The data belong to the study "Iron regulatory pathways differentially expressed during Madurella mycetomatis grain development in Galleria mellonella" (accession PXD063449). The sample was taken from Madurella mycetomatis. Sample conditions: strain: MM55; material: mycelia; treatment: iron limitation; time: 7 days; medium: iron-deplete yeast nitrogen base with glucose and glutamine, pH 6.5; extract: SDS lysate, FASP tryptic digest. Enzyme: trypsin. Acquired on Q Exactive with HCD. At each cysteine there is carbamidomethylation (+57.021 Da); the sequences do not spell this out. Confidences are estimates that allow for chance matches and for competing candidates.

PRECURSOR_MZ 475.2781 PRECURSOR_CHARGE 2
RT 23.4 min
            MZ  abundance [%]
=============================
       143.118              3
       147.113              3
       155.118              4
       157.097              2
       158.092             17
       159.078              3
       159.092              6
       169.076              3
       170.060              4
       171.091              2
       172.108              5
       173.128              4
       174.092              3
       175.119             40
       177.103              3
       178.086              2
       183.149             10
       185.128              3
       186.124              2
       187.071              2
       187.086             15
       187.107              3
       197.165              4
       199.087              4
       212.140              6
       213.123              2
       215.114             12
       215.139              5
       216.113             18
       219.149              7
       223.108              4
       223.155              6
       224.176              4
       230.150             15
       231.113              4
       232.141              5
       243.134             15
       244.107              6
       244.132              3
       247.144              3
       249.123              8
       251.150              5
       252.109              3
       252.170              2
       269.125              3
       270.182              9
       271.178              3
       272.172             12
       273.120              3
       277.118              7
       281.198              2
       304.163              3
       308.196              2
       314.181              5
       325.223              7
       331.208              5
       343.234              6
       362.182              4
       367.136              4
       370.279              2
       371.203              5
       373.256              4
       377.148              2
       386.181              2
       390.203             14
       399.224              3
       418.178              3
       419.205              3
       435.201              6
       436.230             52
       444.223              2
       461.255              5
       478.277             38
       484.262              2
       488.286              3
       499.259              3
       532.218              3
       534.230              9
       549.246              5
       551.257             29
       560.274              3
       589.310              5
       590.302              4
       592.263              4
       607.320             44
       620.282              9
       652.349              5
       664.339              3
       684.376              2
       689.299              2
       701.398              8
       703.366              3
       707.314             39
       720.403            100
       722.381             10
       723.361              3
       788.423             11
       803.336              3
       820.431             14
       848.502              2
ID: TKLEFVGR, 99%
Mods: none; Monoisotopic mass: 948.5393 Da; Intensity explained: 46%; Bonds covered: 7 of 7; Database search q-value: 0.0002; Neutral mass: 948.542 Da; Cleavage: one end was not made by the enzyme
Ions assigned:
ion	m/z
y6	720.403
y5	607.320
y1	175.119
y4	478.277
y1-17	158.092
b2	230.150
internal-LE	243.134
internal-LEF	390.203
y2-17	215.114
internal-EF-28	249.123
b3-18	325.223
internal-EF	277.118
internal-FV-28	219.149
b3	343.234
b2-18	212.140
y5-18	589.310
internal-LE-28	215.139
y2	232.141
y3-17	314.181
y3	331.208
y4-17	461.255
internal-FV	247.144
y5^2	304.163
y7	848.502
internal-VG	157.097
b2-17	213.123